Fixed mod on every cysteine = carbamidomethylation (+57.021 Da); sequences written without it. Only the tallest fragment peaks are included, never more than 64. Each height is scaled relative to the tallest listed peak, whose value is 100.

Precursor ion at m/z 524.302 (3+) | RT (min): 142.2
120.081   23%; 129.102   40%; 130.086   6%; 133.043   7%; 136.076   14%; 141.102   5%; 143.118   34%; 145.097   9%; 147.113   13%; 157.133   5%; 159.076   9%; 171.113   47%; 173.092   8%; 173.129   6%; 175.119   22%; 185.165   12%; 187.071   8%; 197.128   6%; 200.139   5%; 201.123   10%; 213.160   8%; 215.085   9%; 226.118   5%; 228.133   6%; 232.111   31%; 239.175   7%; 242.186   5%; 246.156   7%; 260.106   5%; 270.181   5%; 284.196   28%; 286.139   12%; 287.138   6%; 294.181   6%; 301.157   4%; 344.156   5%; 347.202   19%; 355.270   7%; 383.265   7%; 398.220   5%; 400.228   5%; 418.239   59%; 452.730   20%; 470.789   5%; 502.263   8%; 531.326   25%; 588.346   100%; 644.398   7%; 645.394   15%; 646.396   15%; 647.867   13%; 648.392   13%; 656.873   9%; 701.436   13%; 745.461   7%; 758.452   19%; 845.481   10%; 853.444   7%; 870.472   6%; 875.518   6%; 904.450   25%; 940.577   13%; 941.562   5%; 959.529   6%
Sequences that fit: {"VALVTGANSGLGLATAR": 0.99}
Share of listed intensity explained: 56%
Peaks accounted for:
588.346  y6
418.239  y4
171.113  b2
143.118  a2
284.196  b3
531.326  y5
175.119  y1
347.202  y3
758.452  y8
701.436  y7
185.165  internal LV-CO
845.481  y9
201.123  internal VT
145.097  internal AT-CO
159.076  internal TG
173.092  internal AT
213.160  internal LV
853.444  b10-NH3
246.156  y2
383.265  b4
355.270  a4
228.133  internal GLG
870.472  b10
173.129  internal VT-CO
959.529  y10
344.156  internal TGAN
400.228  y4-H2O

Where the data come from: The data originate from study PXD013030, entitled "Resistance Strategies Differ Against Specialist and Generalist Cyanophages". Sample details: organism: Synechococcus; treatment: cyanophage infection. Protein digestion was performed with trypsin. Instrument: Q Exactive; fragmentation: HCD.